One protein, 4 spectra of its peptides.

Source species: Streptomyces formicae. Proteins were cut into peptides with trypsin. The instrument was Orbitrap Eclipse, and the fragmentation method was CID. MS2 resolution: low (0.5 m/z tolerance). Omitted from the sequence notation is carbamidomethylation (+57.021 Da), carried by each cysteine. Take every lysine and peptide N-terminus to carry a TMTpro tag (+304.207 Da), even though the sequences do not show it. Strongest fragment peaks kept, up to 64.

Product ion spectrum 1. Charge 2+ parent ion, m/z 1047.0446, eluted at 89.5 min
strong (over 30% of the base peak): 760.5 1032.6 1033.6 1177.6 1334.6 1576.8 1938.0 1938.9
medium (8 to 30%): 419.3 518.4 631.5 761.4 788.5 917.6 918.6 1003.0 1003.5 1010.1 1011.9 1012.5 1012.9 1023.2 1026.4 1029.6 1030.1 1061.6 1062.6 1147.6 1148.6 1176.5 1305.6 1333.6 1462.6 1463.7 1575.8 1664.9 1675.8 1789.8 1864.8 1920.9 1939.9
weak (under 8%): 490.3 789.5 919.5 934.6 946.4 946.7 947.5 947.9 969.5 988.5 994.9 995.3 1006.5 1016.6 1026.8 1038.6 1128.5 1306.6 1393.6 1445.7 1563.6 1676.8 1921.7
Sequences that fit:
#1 NVLEWDDESSLAALRA [confident]
Matched peaks: 788.5 y8+ | 917.6 y9+ +E | 1032.6 y10+ +D | 1147.6 y11+ +D | 1333.6 y12+ +W | 1575.8 y14+ +LE | 419.3 b1+ +N | 518.4 b2+ +V | 631.5 b3+ +L | 760.5 b4+ +E | 946.7 b5+ +W | 1061.6 b6+ +D | 1176.5 b7+ +D | 1305.6 b8+ +E | 1445.7 y13-NH3+ | 490.3 a2+ | 1033.6 a6+ | 1148.6 a7+ | 1462.6 y13+ or b10-NH3+ | 761.4 b4+ isotope | 789.5 y8+ isotope | 1306.6 b8+ isotope

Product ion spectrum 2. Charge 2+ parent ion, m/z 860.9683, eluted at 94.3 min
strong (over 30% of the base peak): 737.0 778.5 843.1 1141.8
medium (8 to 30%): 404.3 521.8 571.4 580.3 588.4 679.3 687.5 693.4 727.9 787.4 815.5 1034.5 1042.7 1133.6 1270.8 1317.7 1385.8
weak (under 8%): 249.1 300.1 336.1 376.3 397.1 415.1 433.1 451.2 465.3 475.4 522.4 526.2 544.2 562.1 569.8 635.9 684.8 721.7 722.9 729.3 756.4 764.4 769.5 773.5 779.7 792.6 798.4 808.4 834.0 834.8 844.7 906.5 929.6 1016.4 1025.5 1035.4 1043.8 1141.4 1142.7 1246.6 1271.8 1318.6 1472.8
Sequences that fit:
#1 VALVQNLVEDSTE [confident]
Matched peaks: 451.2 y4+ | 580.3 y5+ +E | 679.3 y6+ +V | 906.5 y8+ +NL | 1034.5 y9+ +Q | 1133.6 y10+ +V | 1246.6 y11+ +L | 1317.7 y12+ +A | 404.3 b1+ +V | 475.4 b2+ +A | 588.4 b3+ +L | 687.5 b4+ +V | 815.5 b5+ +Q | 929.6 b6+ +N | 1042.7 b7+ +L | 1141.8 b8+ +V | 1270.8 b9+ +E | 1385.8 b10+ +D | 1472.8 b11+ +S | 433.1 y4-H2O+ | 562.1 y5-H2O+ | 571.4 b3-NH3+ | 376.3 a1+ | 787.4 a5+ | 1035.4 y9+ isotope | 1043.8 b7+ isotope | 1142.7 b8+ isotope | 1271.8 b9+ isotope | 1318.6 y12+ isotope

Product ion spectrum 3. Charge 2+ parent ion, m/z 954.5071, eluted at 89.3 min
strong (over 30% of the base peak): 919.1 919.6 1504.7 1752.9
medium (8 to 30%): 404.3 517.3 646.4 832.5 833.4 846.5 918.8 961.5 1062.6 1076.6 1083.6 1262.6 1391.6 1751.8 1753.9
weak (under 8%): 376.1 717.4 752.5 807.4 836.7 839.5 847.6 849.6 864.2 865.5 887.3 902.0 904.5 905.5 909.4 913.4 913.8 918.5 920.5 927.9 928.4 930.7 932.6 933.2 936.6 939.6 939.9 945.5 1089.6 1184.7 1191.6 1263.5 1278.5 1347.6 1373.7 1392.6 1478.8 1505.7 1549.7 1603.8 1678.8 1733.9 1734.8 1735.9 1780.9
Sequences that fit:
#1 VLEWDDESSLAALR [confident]
Matched peaks: 717.4 y7+ | 846.5 y8+ +E | 961.5 y9+ +D | 1076.6 y10+ +D | 1262.6 y11+ +W | 1391.6 y12+ +E | 1504.7 y13+ +L | 404.3 b1+ +V | 517.3 b2+ +L | 646.4 b3+ +E | 832.5 b4+ +W | 1062.6 b6+ +DD | 1191.6 b7+ +E | 1278.5 b8+ +S | 1478.8 b10+ +SL | 1549.7 b11+ +A | 1733.9 b13+ +AL | 1373.7 y12-H2O+ | 1347.6 b9-H2O+ | 1603.8 b12-NH3+ | 919.6 a5+ | 945.5 p-H2O++ | 847.6 y8+ isotope | 1263.5 y11+ isotope | 1392.6 y12+ isotope | 1505.7 y13+ isotope | 1734.8 b13+ isotope

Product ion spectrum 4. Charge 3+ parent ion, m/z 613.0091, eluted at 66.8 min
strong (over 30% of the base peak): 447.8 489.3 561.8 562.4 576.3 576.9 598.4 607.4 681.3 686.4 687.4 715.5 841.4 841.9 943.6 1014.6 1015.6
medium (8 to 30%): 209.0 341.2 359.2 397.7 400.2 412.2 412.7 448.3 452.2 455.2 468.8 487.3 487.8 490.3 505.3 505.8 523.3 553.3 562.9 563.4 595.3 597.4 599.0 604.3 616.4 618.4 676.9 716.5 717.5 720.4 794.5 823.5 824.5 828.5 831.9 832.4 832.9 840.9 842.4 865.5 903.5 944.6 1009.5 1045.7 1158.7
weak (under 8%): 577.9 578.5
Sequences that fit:
#1 LAPEIDAHAPTLER [confident]
Matched peaks: 686.4 y6+ | 823.5 y7+ +H | 412.2 y7++ | 447.8 y8++ +A | 1009.5 y9+ +D | 505.3 y9++ | 561.8 y10++ +I | 489.3 b2+ +LA | 715.5 b4+ +PE | 828.5 b5+ +I | 943.6 b6+ +D | 1014.6 b7+ +A | 576.3 b8++ +H | 832.4 b13++ | 400.2 y3-NH3+ | 597.4 y5-H2O+ | 607.4 p-H2O+++ | 490.3 b2+ isotope | 687.4 y6+ isotope | 716.5 b4+ isotope | 824.5 y7+ isotope | 944.6 b6+ isotope | 1015.6 b7+ isotope

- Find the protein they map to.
  O-methyltransferase (KY5_6672c, A0A291QIR9).

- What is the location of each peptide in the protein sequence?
  LAPEIDAHAPTLER (51-64), NVLEWDDESSLAALRA (250-265), VLEWDDESSLAALR (251-264), VALVQNLVEDSTE (276-288).

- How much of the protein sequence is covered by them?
  The peptides include 43 of the 342 residues of the protein (13%).